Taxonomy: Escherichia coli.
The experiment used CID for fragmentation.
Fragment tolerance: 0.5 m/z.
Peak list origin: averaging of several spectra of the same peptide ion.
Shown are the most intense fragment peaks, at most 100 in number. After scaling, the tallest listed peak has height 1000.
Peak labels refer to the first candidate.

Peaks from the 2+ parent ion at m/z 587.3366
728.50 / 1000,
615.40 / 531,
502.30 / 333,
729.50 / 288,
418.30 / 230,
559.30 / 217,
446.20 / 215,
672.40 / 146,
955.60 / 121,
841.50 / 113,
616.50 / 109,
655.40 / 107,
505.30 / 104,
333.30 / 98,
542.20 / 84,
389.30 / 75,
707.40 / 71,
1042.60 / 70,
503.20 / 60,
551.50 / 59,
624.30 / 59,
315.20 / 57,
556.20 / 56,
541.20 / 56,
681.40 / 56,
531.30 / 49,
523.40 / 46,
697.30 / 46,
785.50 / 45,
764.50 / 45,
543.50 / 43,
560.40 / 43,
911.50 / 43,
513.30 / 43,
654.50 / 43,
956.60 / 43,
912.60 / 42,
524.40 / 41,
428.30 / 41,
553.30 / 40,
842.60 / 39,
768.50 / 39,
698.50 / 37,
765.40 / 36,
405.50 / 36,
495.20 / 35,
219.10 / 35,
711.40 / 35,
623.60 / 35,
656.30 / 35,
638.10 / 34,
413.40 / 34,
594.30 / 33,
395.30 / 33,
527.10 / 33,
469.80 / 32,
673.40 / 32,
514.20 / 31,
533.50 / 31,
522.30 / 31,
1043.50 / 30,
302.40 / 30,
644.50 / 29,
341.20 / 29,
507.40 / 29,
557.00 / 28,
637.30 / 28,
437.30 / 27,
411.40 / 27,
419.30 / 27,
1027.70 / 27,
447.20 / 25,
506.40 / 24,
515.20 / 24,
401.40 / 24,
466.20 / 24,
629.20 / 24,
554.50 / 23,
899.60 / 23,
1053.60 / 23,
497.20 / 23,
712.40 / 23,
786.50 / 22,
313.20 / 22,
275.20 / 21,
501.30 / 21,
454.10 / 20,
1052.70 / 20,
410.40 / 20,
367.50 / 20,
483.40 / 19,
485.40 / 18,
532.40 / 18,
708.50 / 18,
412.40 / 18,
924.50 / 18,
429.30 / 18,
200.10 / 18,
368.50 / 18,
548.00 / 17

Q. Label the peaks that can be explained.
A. [(275.20, "y3 +GAK"), (389.30, "y4 +N"), (502.30, "y5 +I"), (615.40, "y6 +I"), (728.50, "y7 +L"), (841.50, "y8 +I"), (955.60, "y9 +N"), (1042.60, "y10 +S"), (219.10, "b2 +MS"), (333.30, "b3 +N"), (446.20, "b4 +I"), (559.30, "b5 +L"), (672.40, "b6 +I"), (785.50, "b7 +I"), (899.60, "b8 +N"), (200.10, "y2-H2O"), (711.40, "y7-NH3"), (315.20, "b3-H2O"), (428.30, "b4-H2O"), (542.20, "b5-NH3"), (655.40, "b6-NH3"), (768.50, "b7-NH3"), (418.30, "a4"), (447.20, "b4 isotope"), (503.20, "y5 isotope"), (560.40, "b5 isotope"), (616.50, "y6 isotope"), (656.30, "b6-NH3 isotope"), (673.40, "b6 isotope"), (729.50, "y7 isotope"), (786.50, "b7 isotope"), (842.60, "y8 isotope"), (1043.50, "y10 isotope")]

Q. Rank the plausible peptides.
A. MSNILIINGAK
Confidence in the match: firm, 99%
Not ruled out: none close

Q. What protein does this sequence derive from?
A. NADPH:quinone oxidoreductase MdaB (mdaB, P0AEY5), residues 1 to 11.

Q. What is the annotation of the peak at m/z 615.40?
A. For m/z 615.40, the assignment is y6: the last 6 residues (IINGAK), charge 1+.

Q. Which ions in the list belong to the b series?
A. b2, b3, b4, b5, b6, b7 and b8.